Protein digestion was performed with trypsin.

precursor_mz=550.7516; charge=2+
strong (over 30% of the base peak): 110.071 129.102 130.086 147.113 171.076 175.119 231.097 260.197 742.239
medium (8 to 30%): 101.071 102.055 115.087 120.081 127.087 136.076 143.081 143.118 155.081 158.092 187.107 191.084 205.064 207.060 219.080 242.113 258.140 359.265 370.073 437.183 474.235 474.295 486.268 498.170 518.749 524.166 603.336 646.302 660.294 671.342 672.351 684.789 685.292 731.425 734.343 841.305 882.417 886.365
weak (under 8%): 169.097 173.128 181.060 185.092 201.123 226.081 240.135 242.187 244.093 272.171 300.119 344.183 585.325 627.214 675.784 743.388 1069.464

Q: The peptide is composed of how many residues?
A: 9 residues long.

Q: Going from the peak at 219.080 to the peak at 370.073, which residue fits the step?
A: The step is 150.993; cysteine (C) with trioxidation has residue mass 150.994 and matches it.

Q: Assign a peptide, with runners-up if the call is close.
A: M[Oxidation]AC[Trioxidation]KEDVLK
Probability: 90%

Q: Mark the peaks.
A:
mz,ion
102.06,immonium E
129.10,y1-H2O
130.09,y1-NH3
147.11,y1
155.08,b2-CH4SO
191.08,a2
219.08,b2
242.19,y2-H2O
260.20,y2
359.27,y3
370.07,b3
474.30,y4
498.17,b4
518.75,p-CH4SO^2
524.17,internal C[Trioxidation]KED
585.33,y5-H2O
603.34,y5
627.21,b5
731.43,y6
742.24,b6
841.31,b7
882.42,y7

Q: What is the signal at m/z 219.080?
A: The peak at m/z 219.080 is b2: the first 2 residues (MA), charge 1+.